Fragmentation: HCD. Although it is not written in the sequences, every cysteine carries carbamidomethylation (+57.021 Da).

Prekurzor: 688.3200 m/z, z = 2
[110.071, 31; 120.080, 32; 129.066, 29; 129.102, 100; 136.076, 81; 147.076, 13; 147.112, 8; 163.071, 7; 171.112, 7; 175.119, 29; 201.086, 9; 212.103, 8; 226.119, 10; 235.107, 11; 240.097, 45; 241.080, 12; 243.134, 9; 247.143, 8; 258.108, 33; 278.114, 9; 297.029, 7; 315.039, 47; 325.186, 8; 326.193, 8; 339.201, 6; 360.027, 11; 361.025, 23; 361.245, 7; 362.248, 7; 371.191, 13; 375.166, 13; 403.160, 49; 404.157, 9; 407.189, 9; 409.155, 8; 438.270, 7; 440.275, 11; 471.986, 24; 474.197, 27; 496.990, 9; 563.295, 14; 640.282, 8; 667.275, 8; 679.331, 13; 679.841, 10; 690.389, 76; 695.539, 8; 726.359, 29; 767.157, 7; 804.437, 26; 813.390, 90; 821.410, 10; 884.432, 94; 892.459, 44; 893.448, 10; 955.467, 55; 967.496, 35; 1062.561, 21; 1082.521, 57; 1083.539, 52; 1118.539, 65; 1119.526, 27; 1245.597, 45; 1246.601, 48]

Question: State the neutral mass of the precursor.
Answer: Using (m/z − 1.00728) × 2, the mass is 1374.625 Da.

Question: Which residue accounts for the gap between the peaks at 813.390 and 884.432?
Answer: The gap equals 71.042 and corresponds to alanine (A), which has a residue mass of 71.037.

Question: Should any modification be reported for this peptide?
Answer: No, none to report.

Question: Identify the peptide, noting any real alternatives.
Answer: EQYAASYSGLMR - almost certain

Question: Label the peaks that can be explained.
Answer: y1 = 175.12, y5 = 563.30, y6 = 726.36, y7 = 813.39, y8 = 884.43, y9 = 955.47, b2 = 258.11, b2-18 = 240.10, b2-17 = 241.08, b3-18 = 403.16, b4-18 = 474.20, int(GL) = 171.11, int(YA) = 235.11, imm Y = 136.08